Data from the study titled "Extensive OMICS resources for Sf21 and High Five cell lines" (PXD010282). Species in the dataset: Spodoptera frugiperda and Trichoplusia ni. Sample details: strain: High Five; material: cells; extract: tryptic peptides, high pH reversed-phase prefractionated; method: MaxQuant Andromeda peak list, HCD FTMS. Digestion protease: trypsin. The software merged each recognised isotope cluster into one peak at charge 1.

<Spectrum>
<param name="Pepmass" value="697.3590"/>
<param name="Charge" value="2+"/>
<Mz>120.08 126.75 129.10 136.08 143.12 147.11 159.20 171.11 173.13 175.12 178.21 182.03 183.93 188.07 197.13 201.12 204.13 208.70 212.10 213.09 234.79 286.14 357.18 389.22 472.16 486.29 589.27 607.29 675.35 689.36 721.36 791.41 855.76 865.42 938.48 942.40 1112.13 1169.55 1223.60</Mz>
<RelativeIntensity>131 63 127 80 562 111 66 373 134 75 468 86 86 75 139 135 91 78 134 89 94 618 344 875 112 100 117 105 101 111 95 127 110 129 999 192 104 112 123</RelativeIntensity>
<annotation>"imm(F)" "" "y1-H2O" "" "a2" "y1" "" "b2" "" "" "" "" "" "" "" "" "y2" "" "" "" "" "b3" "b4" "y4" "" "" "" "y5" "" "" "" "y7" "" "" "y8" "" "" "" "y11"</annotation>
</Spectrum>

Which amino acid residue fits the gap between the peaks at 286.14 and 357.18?
A gap of 71.04 fits alanine (A), residue mass 71.04.

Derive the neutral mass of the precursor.
1392.703 Da; that is (m/z − 1.00728) times 2.

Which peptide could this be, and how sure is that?
AVDAVFALW(+31.99)GQGK
Match confidence: high

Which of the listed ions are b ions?
b2, b3 and b4.

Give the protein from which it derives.
Synaptic vesicle membrane protein VAT-1 homolog-like isoform X1 (LOC113503902, A0A7E5WMD6, Trichoplusia ni), residues 343 to 355.